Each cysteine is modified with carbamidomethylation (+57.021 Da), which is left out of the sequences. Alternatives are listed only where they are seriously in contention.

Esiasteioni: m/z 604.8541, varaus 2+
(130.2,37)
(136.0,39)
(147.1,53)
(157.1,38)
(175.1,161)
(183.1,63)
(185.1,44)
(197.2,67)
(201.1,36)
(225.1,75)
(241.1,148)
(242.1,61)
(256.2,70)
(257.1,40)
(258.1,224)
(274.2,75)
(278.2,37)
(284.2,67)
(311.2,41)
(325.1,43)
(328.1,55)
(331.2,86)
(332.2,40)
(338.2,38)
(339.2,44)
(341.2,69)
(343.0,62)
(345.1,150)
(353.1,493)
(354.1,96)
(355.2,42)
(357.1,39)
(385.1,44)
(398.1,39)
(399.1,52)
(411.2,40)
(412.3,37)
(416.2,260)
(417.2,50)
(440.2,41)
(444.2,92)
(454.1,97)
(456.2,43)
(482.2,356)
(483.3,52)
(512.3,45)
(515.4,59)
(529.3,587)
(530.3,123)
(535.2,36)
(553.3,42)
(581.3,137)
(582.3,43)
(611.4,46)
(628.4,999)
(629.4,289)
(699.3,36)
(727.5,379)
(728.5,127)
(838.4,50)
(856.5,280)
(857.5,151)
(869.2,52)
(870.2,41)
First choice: (pyro)-QLQEVVLAAVR (prob. 99%)
Modifications: cyclisation to pyroglutamate on the N-terminus
Precursor mass error: +1.0 ppm
Bond coverage: 9 of 10
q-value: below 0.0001
From protein: Transcription antitermination protein NusB (nusB, Q118A6)
Protein's organism: Trichodesmium erythraeum
Precursor neutral mass: 1207.694 Da
Fragment annotation: 157.1 (y1-H2O), 175.1 (y1), 197.2 (a2), 225.1 (b2), 256.2 (y2-H2O), 274.2 (y2), 325.1 (a3), 328.1 (y3-NH3), 345.1 (y3), 353.1 (b3), 354.1 (b3 13C), 416.2 (y4), 417.2 (y4 13C), 454.1 (a4), 482.2 (b4), 483.3 (b4 13C), 512.3 (y5-NH3), 529.3 (y5), 530.3 (y5 13C), 553.3 (a5), 581.3 (b5), 582.3 (b5 13C), 611.4 (y6-NH3), 628.4 (y6), 629.4 (y6 13C), 727.5 (y7), 728.5 (y7 13C), 838.4 (y8-H2O), 856.5 (y8), 857.5 (y8 13C)

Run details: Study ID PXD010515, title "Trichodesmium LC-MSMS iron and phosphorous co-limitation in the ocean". The sample was taken from Trichodesmium erythraeum IMS101. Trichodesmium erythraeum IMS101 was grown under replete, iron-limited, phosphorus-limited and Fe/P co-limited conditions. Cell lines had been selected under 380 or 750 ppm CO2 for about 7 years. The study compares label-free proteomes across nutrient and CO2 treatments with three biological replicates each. Enzyme: trypsin. The measurements were made on Orbitrap Fusion. Expect fragment mass errors of up to 0.5 m/z.